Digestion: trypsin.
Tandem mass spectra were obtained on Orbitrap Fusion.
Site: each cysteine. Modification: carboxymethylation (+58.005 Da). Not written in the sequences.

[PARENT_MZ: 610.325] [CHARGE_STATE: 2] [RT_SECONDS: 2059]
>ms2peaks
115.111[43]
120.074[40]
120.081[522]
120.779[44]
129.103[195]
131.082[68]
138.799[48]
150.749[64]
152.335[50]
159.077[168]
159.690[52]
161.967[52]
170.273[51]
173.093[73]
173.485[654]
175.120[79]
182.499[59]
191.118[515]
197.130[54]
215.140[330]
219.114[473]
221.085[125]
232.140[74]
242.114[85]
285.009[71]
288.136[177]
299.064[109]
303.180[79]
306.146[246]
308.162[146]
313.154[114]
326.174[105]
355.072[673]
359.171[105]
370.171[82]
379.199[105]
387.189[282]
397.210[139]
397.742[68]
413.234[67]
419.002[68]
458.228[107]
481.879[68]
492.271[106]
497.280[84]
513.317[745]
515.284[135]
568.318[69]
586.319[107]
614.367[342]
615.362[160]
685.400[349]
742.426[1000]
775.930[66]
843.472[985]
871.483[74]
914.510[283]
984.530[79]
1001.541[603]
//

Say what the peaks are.
175.120 is y1+ +R, 232.140 is y2+ +G, 303.180 is y3+ +A, 513.317 is y5+ +PI, 614.367 is y6+ +T, 685.400 is y7+ +A, 742.426 is y8+ +G, 843.472 is y9+ +T, 914.510 is y10+ +A, 1001.541 is y11+ +S, 219.114 is b2+ +FA, 306.146 is b3+ +S, 413.234 is y9-H2O++, 492.271 is y11-H2O++, 288.136 is b3-H2O+, 359.171 is b4-H2O+, 191.118 is a2+, 131.082 is AS-CO internal, 159.077 is AS internal, 173.093 is AT internal, 120.081 is immonium F

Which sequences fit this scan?
FASATGATPIAGR
P(correct): 99%

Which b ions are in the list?
b2 and b3.

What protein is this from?
Small ribosomal subunit protein uS2 (MEDL_14348, A0A8S3QVR3), residues 57 to 69.